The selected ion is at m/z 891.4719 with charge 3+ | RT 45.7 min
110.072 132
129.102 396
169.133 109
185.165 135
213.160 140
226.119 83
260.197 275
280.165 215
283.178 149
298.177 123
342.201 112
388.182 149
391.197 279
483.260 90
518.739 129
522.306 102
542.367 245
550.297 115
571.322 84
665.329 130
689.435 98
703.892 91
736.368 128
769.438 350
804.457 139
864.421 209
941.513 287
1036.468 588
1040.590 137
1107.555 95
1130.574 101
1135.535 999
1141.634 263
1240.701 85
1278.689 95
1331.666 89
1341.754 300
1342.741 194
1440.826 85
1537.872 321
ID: VLEAHDAQGDVPVTVTVHDFPGKKL [firm, 99%]
PTMs: none
Molecular formula: C120H190N32O37
Theoretical neutral mass: 2671.3970 Da
Error: -1.2 ppm
Intensity explained: 79%
Backbone bonds with an ion: 18 of 24
Protein match: Complement C3 (C3, P01024)
Location: 43-67
Species: Homo sapiens
Neutral mass: 2671.394 Da
Fragment assignments: 260.197 y2 +KL; 542.367 y5 +PGK; 689.435 y6 +F; 804.457 y7 +D; 941.513 y8 +H; 1040.590 y9 +V; 1141.634 y10 +T; 571.322 y10++; 1240.701 y11 +V; 1341.754 y12 +T; 1440.826 y13 +V; 1537.872 y14 +P; 769.438 y14++; 213.160 b2 +VL; 342.201 b3 +E; 550.297 b5 +AH; 665.329 b6 +D; 736.368 b7 +A; 864.421 b8 +Q; 1036.468 b10 +GD; 518.739 b10++; 1135.535 b11 +V; 1331.666 b13 +PV; 185.165 a2; 522.306 a5; 280.165 int. PVT-H2O; 283.178 int. PGK; 298.177 int. PVT; 110.072 imm H

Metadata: Organism(s): Homo sapiens. The spectra were recorded with HCD fragmentation.